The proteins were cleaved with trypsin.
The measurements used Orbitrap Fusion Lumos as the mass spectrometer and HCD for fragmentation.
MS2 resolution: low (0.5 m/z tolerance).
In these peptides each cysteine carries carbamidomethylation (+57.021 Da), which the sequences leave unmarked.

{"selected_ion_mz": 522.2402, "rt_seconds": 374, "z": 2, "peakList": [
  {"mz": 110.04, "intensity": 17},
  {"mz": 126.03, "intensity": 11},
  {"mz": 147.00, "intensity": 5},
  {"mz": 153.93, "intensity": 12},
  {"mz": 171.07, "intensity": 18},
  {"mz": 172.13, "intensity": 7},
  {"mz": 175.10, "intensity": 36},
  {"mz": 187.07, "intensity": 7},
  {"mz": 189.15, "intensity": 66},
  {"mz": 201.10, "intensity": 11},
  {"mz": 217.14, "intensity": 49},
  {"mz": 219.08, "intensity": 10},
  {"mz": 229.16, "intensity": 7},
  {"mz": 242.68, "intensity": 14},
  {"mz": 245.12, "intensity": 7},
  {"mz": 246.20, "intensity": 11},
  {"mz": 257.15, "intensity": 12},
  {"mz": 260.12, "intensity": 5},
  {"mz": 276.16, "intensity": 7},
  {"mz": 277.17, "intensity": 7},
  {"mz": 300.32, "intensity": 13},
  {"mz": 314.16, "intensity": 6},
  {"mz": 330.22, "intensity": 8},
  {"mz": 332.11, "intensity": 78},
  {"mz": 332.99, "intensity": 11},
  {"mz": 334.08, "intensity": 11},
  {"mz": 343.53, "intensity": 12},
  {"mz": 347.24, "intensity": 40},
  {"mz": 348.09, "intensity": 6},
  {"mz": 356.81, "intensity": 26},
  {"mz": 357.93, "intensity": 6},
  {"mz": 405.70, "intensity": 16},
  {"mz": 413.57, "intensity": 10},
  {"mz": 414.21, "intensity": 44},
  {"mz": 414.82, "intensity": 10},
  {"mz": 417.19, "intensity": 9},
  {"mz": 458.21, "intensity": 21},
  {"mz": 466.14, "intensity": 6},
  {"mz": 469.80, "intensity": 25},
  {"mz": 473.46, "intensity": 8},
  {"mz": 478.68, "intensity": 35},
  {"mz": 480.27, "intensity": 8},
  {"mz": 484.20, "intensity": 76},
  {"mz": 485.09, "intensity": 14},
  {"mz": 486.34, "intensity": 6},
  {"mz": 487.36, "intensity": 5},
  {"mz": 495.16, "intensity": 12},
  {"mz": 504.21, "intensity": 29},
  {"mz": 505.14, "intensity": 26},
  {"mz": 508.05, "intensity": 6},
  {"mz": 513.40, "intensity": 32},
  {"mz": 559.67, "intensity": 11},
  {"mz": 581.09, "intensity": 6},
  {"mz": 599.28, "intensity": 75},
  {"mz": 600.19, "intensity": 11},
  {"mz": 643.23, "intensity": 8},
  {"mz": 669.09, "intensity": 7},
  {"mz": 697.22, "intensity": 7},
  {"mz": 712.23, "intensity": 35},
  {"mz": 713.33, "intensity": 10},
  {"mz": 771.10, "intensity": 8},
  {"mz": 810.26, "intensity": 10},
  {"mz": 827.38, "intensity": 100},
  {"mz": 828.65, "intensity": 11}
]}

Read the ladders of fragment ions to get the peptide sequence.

The precursor m/z of 522.2402 at charge 2+ translates to a neutral mass of 1042.466 Da.

Take water plus a proton (19.018) as the start and read the y series from the C-terminus:
y1 175.10: +156.08 = R
y2 246.20: +71.10 = A
y3 347.24: +101.04 = T
y4 484.20: +136.96 = H
y5 599.28: +115.08 = D
y6 712.23: +112.95 = L/I
y7 827.38: +115.15 = D
Step from the final y ion to the whole peptide (MH+): 216.09 = possibly D + T, or E + S

b series read N-terminus first; origin at a proton (1.007):
b2 217.14: +216.13 = possibly D + T, or E + S
b3 332.11: +114.97 = D
b? 697.22: +365.11 = residues not identified by this step
Going from the last b ion to the whole peptide (MH+ minus water): 328.24 = residues not identified by this step

Reading, N- to C-terminus: [216.13 Da]DLDHTAR (unresolved stretches are given as masses). Mass does not tell L from I, so L stands for either.

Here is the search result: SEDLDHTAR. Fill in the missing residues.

216.13: SE, 216.075 by calculation
The peptide's calculated mass is 1042.468 Da.

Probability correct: 0.99
Fragment matches: 175.10 = y_1 | 246.20 = y_2 | 347.24 = y_3 | 484.20 = y_4 | 242.68 = y_4^2+ | 599.28 = y_5 | 300.32 = y_5^2+ | 712.23 = y_6 | 356.81 = y_6^2+ | 827.38 = y_7 | 414.21 = y_7^2+ | 478.68 = y_8^2+ | 217.14 = b_2 | 332.11 = b_3 | 697.22 = b_6 | 229.16 = y_2-NH3 | 330.22 = y_3-NH3 | 466.14 = y_4-H2O | 314.16 = b_3-H2O | 189.15 = a_2 | 417.19 = a_4 | 513.40 = prec-H2O^2+ | 110.04 = H immonium | 485.09 = y_4 13C | 600.19 = y_5 13C | 713.33 = y_6 13C